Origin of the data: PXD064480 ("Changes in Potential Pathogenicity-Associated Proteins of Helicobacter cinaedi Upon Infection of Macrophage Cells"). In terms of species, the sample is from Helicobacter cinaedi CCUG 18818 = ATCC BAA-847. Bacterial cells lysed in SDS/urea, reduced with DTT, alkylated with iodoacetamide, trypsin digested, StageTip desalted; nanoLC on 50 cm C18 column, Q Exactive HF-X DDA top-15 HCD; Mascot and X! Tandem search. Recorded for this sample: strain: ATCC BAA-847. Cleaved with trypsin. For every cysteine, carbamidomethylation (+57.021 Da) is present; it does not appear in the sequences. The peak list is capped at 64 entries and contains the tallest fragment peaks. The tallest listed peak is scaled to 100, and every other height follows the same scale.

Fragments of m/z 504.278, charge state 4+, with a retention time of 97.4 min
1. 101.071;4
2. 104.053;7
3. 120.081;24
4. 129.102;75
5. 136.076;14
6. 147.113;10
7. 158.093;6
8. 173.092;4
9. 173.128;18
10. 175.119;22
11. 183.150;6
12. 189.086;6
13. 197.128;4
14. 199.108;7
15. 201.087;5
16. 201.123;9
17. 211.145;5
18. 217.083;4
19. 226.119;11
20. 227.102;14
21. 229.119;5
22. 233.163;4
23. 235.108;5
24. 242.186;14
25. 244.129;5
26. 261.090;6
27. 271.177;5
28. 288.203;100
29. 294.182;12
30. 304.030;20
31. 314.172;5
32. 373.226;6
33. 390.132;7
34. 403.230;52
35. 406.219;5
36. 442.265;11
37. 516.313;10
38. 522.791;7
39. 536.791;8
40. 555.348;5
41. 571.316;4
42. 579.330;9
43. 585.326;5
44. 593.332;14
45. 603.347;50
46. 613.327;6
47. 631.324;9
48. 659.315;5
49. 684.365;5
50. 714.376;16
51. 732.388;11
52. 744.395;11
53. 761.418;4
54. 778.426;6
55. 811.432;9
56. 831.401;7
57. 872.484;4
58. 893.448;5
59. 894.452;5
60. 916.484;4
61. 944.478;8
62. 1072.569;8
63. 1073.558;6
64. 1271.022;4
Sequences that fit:
  IKMEELKAELPESIDLR, probability 98%
Modifications: none | Elemental formula: C88H152N22O29S | Calculated monoisotopic mass: 2013.0816 Da | Matched intensity: 62% | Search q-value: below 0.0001 | Protein: Cobalt-zinc-cadmium resistance protein (czcA, A0AAI8QFE8) | Residues: 304-320 | Organism: Helicobacter cinaedi
Assignments:
104.053	Imm-M
158.093	y1-NH3
173.092	internal AE-CO
173.128	internal SI-CO
175.119	y1
183.150	internal LP-CO
189.086	internal ES-CO
199.108	internal PE-CO
201.087	internal AE
201.123	internal SI
211.145	internal LP
217.083	internal ES
227.102	internal PE
229.119	internal ID
242.186	b2
261.090	internal ME
271.177	y2-NH3
288.203	y2
314.172	internal AEL
373.226	b3
390.132	internal MEE
403.230	y3
406.219	y7-H2O++
442.265	internal ELKA
516.313	y4
536.791	b9++
593.332	b10++
603.347	y5
714.376	y6-H2O
732.388	y6
744.395	b6
811.432	y7-H2O
872.484	b7
1072.569	b9